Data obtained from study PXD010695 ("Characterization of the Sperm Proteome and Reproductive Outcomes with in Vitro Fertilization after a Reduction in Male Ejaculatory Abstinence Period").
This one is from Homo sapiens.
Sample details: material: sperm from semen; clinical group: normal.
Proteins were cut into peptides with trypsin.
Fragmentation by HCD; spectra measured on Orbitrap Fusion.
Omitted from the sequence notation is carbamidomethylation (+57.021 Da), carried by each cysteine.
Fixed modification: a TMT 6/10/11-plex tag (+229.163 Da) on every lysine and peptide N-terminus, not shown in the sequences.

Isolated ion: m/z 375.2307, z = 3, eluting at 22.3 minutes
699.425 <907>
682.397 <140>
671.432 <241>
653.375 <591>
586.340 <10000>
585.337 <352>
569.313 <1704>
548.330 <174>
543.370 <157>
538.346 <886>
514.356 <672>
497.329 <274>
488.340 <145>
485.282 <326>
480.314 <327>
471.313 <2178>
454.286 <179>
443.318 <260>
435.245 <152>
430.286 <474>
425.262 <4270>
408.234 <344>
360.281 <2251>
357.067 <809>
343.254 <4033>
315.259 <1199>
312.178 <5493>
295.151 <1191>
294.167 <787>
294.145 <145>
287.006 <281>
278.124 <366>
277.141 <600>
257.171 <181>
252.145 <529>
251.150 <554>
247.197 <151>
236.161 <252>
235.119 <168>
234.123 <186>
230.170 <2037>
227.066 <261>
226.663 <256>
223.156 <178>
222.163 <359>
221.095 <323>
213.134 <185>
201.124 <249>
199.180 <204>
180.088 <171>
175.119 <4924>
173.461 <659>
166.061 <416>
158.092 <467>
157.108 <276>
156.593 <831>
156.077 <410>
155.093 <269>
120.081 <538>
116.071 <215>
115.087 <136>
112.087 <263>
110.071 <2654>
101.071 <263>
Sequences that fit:
  LQDLIHR (strong, 90%)
  LQDLLHR (very weak, 10%)
Leucine and isoleucine cannot be told apart here.
Bond coverage: 6 of 6; Neutral mass: 1122.670 Da
Peak labels under the best match: Q immonium = 101.071, H immonium = 110.071, R-NH3 immonium = 112.087, y2²⁺ = 156.593, y1-H2O = 157.108, y1-NH3 = 158.092, y1 = 175.119, y3²⁺ = 213.134, int. IH-CO = 223.156, tag ion = 230.170, int. IH = 251.150, y2-H2O = 294.167, y2-NH3 = 295.151, y2 = 312.178, a1 = 315.259, b1 = 343.254, y3-NH3 = 408.234, y3 = 425.262, a2 = 443.318, b2-NH3 = 454.286, b2 = 471.313, y4 = 538.346, b3-NH3 = 569.313, b3 = 586.340, y5 = 653.375, a4 = 671.432, b4-NH3 = 682.397, b4 = 699.425